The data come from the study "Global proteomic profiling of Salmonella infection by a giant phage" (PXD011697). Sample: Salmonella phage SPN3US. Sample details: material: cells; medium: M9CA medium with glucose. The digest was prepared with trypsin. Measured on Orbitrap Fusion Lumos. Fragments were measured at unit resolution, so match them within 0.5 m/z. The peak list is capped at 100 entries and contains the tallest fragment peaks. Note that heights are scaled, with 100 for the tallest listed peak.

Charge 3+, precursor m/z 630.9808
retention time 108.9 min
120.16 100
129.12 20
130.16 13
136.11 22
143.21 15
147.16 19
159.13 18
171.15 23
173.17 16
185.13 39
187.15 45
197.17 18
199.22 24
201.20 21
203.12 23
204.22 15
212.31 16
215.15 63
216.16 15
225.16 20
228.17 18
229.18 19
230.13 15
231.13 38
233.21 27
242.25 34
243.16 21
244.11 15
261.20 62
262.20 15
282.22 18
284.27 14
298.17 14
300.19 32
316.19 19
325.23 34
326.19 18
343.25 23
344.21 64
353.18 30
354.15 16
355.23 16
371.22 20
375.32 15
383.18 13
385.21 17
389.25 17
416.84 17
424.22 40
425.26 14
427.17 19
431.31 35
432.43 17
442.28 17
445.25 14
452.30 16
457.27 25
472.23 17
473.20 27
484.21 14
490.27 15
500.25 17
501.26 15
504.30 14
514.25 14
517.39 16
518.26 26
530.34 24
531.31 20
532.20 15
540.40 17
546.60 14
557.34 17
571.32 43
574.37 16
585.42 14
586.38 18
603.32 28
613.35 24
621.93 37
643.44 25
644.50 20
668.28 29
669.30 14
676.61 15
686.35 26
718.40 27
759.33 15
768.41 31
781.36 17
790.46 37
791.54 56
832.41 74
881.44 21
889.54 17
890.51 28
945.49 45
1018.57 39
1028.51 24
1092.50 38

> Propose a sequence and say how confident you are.
DDILQTLFLNM[+15.9949]FYGGK (very high, 99%)

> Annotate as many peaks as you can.
ion	m/z
Imm-F	120.16
y_1-H2O	129.12
Imm-Y	136.11
y_1	147.16
y_2-NH3	187.15
a_2	203.12
b_2	231.13
y_3	261.20
a_3	316.19
b_3	344.21
y_7^2	416.84
y_4	424.22
y_4+i	425.26
b_4	457.27
b_9^2	530.34
a_5	557.34
y_5	571.32
y_10^2	603.32
b_6	686.35
y_6	718.40
y_7	832.41
y_8	945.49
y_9	1092.50

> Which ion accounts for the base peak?
The ion Imm-F gives the peak at m/z 120.16; it corresponds to the immonium ion of phenylalanine.

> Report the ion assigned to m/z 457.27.
m/z 457.27 is due to b_4, that is, the first 4 residues (DDIL), charge 1+.